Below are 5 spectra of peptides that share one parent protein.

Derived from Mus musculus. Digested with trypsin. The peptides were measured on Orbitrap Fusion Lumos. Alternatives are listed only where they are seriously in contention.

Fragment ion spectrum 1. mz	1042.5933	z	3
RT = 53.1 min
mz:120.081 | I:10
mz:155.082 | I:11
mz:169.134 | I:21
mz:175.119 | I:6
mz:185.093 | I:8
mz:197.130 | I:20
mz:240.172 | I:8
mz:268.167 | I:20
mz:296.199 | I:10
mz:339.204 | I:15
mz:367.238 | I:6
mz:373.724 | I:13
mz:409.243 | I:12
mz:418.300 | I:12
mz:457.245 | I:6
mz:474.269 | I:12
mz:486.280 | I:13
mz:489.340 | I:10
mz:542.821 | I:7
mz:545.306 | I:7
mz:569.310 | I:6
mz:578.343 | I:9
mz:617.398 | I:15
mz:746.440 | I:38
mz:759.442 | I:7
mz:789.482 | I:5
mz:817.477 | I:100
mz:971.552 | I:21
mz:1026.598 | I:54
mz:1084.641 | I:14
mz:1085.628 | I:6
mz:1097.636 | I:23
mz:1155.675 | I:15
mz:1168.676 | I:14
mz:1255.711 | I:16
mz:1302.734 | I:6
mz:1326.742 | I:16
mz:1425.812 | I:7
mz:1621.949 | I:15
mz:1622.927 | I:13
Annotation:
y1	175.12
y4	474.27
y5	545.31
y7	759.44
y10	1026.60
y11	1097.64
y12	1168.68
y13	1255.71
y14	1326.74
y15	1425.81
y17	1621.95
b1	418.30
b2	489.34
b3	617.40
b4	746.44
b5	817.48
b7	971.55
b8	1084.64
b9	1155.68
b10	1302.73
y4-NH3	457.25
a5	789.48
internal PG	155.08
internal PV-CO	169.13
internal PV	197.13
internal PGL	268.17
internal PVV	296.20
internal APGL	339.20
internal PVVA	367.24
imm(F)	120.08
Plausible peptides:
- (tmtpro)-LAQEAPGLAFTTPVVASAAPVATLAPTTR: 99%

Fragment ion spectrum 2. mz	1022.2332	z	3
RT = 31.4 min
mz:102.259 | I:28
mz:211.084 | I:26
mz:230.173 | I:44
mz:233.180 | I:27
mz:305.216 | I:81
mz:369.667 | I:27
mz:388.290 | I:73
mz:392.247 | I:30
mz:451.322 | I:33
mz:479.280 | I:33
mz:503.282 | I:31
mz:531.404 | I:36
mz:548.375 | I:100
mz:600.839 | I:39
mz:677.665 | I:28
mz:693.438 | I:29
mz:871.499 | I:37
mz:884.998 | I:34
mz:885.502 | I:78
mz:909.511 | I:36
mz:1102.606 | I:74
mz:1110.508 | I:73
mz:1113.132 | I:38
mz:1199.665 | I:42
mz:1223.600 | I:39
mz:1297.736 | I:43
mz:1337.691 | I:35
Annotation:
y1	451.32
y2	548.38
y7²⁺	503.28
y8	1102.61
y9	1199.67
b1	392.25
b2	479.28
b8	1110.51
b9	1223.60
b11²⁺	885.00
y16-NH3²⁺	1113.13
whole tag	305.22
Plausible peptides:
- (tmtpro)-SSPC(cam)STGEILK(tmtpro)PPPPSEGSPK(tmtpro): 99%

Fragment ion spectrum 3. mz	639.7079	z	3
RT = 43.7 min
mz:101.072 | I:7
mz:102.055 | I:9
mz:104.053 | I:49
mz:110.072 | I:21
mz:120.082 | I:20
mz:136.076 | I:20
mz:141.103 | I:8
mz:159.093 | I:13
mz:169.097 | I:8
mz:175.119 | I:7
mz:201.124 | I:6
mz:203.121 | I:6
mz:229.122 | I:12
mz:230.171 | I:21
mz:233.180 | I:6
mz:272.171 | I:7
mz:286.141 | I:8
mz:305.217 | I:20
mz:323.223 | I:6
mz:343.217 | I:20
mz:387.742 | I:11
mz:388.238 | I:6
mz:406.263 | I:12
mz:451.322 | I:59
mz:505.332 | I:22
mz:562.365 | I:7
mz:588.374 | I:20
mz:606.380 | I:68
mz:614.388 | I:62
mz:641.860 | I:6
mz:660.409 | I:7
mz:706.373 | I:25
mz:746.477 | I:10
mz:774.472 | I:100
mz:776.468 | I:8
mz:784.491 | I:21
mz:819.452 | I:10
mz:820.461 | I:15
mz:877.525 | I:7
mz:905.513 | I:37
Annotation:
y1	451.32
y2	614.39
y4	784.49
b1	406.26
b2	505.33
b3	606.38
b5	774.47
b6	905.51
b3-H2O	588.37
a5	746.48
internal PA-CO	141.10
internal PA	169.10
internal VT	201.12
internal VEG	286.14
imm(E)	102.06
imm(M)	104.05
imm(Y)	136.08
whole tag	305.22
Plausible peptides:
- (tmtpro)-TVTPAMVEGIYK(tmtpro): 99%

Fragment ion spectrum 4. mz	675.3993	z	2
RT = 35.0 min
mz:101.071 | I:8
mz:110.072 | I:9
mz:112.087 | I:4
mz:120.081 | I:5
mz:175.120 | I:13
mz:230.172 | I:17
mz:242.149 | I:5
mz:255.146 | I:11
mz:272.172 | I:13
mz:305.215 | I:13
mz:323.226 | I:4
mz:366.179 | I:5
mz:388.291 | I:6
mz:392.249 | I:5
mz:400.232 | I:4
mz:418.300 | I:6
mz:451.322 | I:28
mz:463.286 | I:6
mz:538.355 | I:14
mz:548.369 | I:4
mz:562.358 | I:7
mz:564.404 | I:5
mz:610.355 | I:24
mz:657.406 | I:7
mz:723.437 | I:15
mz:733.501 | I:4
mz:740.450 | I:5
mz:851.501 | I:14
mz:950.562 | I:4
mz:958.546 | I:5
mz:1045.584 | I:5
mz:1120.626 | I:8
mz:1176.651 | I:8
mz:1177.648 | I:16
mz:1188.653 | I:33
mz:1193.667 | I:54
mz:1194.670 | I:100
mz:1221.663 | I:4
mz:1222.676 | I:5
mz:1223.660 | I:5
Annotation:
y1	175.12
y2	272.17
y3	400.23
y6	740.45
y8	958.55
b1	392.25
b2	463.29
b3	610.36
b4	723.44
b5	851.50
b6	950.56
y2-NH3	255.15
imm(Q)	101.07
imm(R-NH3)	112.09
imm(F)	120.08
whole tag	305.22
Plausible peptides:
- (tmtpro)-SAFLQVQPR: 99%

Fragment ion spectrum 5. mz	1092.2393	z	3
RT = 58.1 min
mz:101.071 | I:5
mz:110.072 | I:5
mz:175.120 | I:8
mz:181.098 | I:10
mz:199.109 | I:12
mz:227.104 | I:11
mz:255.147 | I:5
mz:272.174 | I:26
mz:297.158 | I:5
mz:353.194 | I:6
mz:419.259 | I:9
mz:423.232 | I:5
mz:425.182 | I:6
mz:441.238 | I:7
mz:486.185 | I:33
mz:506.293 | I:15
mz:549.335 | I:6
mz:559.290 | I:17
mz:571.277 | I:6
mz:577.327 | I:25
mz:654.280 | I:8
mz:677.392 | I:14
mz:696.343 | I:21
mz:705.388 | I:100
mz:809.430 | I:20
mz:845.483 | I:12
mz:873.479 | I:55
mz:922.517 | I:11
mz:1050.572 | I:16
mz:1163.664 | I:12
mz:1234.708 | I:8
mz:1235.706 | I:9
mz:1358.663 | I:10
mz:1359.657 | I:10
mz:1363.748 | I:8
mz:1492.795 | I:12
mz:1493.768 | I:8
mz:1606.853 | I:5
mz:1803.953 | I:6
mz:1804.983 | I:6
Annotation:
y1	175.12
y2	272.17
y5	559.29
y6	696.34
y7	809.43
y8	922.52
y9	1050.57
y10	1163.66
y11	1234.71
y12	1363.75
y13	1492.80
y16	1803.95
b1	419.26
b2	506.29
b3	577.33
b4	705.39
b6	873.48
b11	1358.66
y2-NH3	255.15
b26-NH3²⁺	1493.77
a3	549.34
a4	677.39
a6	845.48
internal PT-H2O	181.10
internal PT	199.11
internal PE	227.10
internal AQP	297.16
internal HSAE	425.18
internal PTIE	441.24
internal PESGD	486.19
imm(Q)	101.07
imm(H)	110.07
y11+i	1235.71
b11+i	1359.66
Plausible peptides:
- (tmtpro)-NSAQPAPESGDLPTIEEALQIIHSAEPR: 99%

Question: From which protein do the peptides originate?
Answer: Calmodulin-regulated spectrin-associated protein 3 (Camsap3, Q80VC9).

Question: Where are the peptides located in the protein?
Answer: NSAQPAPESGDLPTIEEALQIIHSAEPR (447-474), SSPCSTGEILKPPPPSEGSPK (530-550), SAFLQVQPR (636-644), LAQEAPGLAFTTPVVASAAPVATLAPTTR (936-964), TVTPAMVEGIYK (1195-1206).

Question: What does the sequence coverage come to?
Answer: 99 of 1252 residues covered (8%).